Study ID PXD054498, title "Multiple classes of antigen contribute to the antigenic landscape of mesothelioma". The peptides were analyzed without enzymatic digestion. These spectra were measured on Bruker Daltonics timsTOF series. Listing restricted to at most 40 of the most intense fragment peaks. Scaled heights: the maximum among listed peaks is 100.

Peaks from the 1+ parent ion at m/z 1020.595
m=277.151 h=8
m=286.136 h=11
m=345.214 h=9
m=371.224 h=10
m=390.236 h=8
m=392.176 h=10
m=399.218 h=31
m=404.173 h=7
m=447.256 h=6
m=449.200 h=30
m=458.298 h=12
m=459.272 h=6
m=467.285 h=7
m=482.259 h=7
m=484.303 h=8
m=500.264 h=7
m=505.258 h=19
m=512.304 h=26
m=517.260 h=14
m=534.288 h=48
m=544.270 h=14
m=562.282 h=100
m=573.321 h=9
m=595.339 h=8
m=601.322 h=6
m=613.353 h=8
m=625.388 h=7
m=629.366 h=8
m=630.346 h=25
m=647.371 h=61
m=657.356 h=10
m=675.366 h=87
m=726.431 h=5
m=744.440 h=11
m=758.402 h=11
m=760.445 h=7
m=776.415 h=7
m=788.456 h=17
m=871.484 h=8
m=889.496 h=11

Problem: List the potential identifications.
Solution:
- IYLDGIITI: 0.95

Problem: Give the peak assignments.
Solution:
562.282  b5
675.366  b6
647.371  a6
534.288  a5
399.218  int(LDGI)
449.200  int(YLDG)
505.258  b4
788.456  b7
544.270  b5-H2O
286.136  int(LDG)
889.496  b8
744.440  y7
657.356  b6-H2O
392.176  int(YLD)
277.151  b2
613.353  y6-H2O
390.236  b3
871.484  b8-H2O
760.445  a7
726.431  y7-H2O